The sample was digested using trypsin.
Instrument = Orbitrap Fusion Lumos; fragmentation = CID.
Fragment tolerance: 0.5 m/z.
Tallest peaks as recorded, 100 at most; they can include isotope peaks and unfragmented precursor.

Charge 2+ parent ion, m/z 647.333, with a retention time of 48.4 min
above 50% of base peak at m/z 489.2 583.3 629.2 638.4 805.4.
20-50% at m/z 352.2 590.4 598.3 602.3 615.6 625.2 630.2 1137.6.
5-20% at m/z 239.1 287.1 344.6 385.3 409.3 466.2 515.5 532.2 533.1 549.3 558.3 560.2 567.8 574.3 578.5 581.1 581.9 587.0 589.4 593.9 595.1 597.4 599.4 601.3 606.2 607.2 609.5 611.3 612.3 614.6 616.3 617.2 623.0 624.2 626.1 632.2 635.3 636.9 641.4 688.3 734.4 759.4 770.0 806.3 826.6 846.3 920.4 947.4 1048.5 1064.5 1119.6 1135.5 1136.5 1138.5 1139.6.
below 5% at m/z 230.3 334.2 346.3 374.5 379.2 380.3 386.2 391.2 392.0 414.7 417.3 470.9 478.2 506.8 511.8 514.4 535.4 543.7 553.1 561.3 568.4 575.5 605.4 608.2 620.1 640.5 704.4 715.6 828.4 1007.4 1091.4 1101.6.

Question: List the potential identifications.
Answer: [TMT6plex]-GSDAGAASTTAR - 99%

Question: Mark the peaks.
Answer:
287.1,b1
346.3,a2
489.2,b3
532.2,a4
535.4,y5
560.2,b4
638.4,prec-H2O 2+
688.3,b6
734.4,y8
759.4,b7
805.4,y9
806.3,y9 13C
828.4,b8-H2O
846.3,b8
920.4,y10
947.4,b9
1007.4,y11
1048.5,b10
1101.6,b11-H2O
1119.6,b11